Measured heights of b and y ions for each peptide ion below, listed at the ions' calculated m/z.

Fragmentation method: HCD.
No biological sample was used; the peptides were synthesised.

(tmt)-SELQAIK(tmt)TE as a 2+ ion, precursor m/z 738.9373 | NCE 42
317.202 : 36 b1,
446.245 : 90 b2,
559.329 : 56 b3,
606.366 : 51 y3,
614.887 : 24 b7²⁺,
665.411 : 5 b8²⁺,
687.387 : 100 b4,
719.450 : 27 y4,
758.425 : 92 b5,
790.487 : 25 y5,
871.509 : 37 b6,
918.546 : 13 y6,
1031.630 : 8 y7

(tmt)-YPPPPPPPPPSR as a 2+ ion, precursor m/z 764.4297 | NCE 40
175.119 : 10 y1,
325.685 : 42 y6²⁺,
359.204 : 3 y3,
374.211 : 56 y7²⁺,
393.234 : 100 b1,
422.737 : 55 y8²⁺,
456.257 : 13 y4,
471.264 : 35 y9²⁺,
490.286 : 25 b2,
519.790 : 16 y10²⁺,
553.309 : 32 y5,
568.317 : 4 y11²⁺,
587.339 : 2 b3,
650.362 : 49 y6,
747.415 : 67 y7,
844.468 : 58 y8,
941.520 : 65 y9,
1038.573 : 25 y10,
1135.626 : 34 y11

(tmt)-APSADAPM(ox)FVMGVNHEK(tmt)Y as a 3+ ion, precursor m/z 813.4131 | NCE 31
301.207 : 31 b1,
403.224 : 15 y4²⁺,
460.245 : 11 y5²⁺,
509.780 : 5 y6²⁺,
538.290 : 12 y7²⁺,
539.339 : 26 y2,
556.329 : 6 b4,
603.811 : 12 y8²⁺,
653.345 : 5 y9²⁺,
668.382 : 22 y3,
671.356 : 47 b5,
726.879 : 5 y10²⁺,
742.393 : 100 b6,
805.441 : 21 y4,
839.446 : 2 b7,
848.923 : 6 y12²⁺,
884.442 : 4 y13²⁺,
919.484 : 26 y5,
986.481 : 12 b8,
1018.552 : 4 y6,
1075.573 : 23 y7,
1133.550 : 4 b9,
1206.614 : 18 y8,
1305.682 : 2 y9

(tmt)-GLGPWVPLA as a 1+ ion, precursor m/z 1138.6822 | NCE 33
287.192 : 7 b1,
300.192 : 7 y3,
399.260 : 2 y4,
400.276 : 18 b2,
457.297 : 23 b3,
554.350 : 5 b4,
740.429 : 89 b5,
839.498 : 100 b6,
936.550 : 1 b7,
1049.635 : 5 b8

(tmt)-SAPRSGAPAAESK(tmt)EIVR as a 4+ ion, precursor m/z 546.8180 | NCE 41
175.119 : 100 y1,
274.187 : 8 y2,
317.202 : 14 b1,
321.200 : 32 b4²⁺,
364.716 : 5 b5²⁺,
387.271 : 22 y3,
388.239 : 54 b2,
393.227 : 8 b6²⁺,
428.746 : 32 b7²⁺,
437.290 : 3 y5²⁺,
443.596 : 14 y10³⁺,
477.272 : 3 b8²⁺,
480.806 : 27 y6²⁺,
512.790 : 32 b9²⁺,
516.314 : 5 y4,
545.327 : 8 y7²⁺,
548.309 : 30 b10²⁺,
556.986 : 22 b13³⁺,
580.845 : 22 y8²⁺,
599.678 : 5 y15³⁺,
600.000 : 65 b14³⁺,
612.830 : 16 b11²⁺,
616.364 : 24 y9²⁺,
623.357 : 5 y16³⁺,
637.695 : 16 b15³⁺,
664.890 : 51 y10²⁺,
670.718 : 19 b16³⁺,
700.409 : 5 y11²⁺,
728.920 : 5 y12²⁺,
772.436 : 11 y13²⁺,
899.497 : 3 b14²⁺

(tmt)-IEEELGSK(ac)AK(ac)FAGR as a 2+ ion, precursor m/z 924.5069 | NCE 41
175.119 : 72 y1,
232.140 : 27 y2,
303.178 : 23 y3,
343.254 : 81 b1,
450.246 : 33 y4,
472.297 : 85 b2,
601.339 : 62 b3,
620.352 : 20 y5,
691.389 : 24 y6,
730.382 : 100 b4,
843.466 : 38 b5,
861.494 : 19 y7,
900.488 : 33 b6,
948.526 : 11 y8,
987.520 : 33 b7,
1005.548 : 51 y9,
1118.632 : 39 y10,
1157.625 : 14 b8,
1228.662 : 23 b9,
1247.674 : 21 y11,
1376.717 : 21 y12,
1505.759 : 12 y13